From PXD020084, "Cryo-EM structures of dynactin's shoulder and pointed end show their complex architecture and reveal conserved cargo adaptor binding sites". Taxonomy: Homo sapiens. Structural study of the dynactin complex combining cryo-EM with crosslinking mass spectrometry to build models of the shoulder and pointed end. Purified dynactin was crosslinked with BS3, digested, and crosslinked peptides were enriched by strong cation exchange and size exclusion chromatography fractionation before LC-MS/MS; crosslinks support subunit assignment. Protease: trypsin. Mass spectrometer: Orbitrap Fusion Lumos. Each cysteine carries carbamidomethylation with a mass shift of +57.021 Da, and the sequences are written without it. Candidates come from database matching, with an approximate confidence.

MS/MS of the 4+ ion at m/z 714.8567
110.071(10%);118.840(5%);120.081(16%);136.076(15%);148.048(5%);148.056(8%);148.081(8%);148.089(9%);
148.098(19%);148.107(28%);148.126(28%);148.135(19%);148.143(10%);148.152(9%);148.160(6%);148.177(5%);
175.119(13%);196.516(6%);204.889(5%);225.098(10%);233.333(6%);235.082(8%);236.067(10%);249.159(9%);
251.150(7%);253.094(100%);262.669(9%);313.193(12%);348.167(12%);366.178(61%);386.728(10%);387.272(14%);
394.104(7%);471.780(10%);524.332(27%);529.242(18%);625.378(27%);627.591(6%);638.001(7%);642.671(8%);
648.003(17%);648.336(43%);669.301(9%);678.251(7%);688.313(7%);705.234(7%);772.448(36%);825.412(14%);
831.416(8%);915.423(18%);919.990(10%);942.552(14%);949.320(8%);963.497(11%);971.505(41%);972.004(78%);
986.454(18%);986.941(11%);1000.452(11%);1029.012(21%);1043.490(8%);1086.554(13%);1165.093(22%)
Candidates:
- DHLYGTLDPNTREWTDGLFTHVLR 99%
PTMs: none | Elemental formula: C128H190N36O39 | Precursor mass error: -0.5 ppm | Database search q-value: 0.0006 | Protein match: Cytoplasmic dynein 1 heavy chain 1 (DYNC1H1, Q14204) | Location: 2262-2285 | Species: Homo sapiens | Precursor neutral mass: 2855.398 Da
Annotation: 253.094 is b2, 972.004 is y16(2+) iso1, 366.178 is b3, 971.505 is y16(2+), 772.448 is y6, 524.332 is y4, 625.378 is y5, 1029.012 is y17(2+), 986.454 is b17(2+), 915.423 is b8, 529.242 is b4, 648.003 is y16(3+), 120.081 is F immonium, 136.076 is Y immonium, 387.272 is y3, 942.552 is y8, 175.119 is y1, 313.193 is y5(2+), 348.167 is b3-18, 386.728 is y6(2+), 471.780 is y8(2+), 110.071 is H immonium, 225.098 is a2, 669.301 is b6-18, 262.669 is y4(2+), 235.082 is b2-18, 251.150 is int HL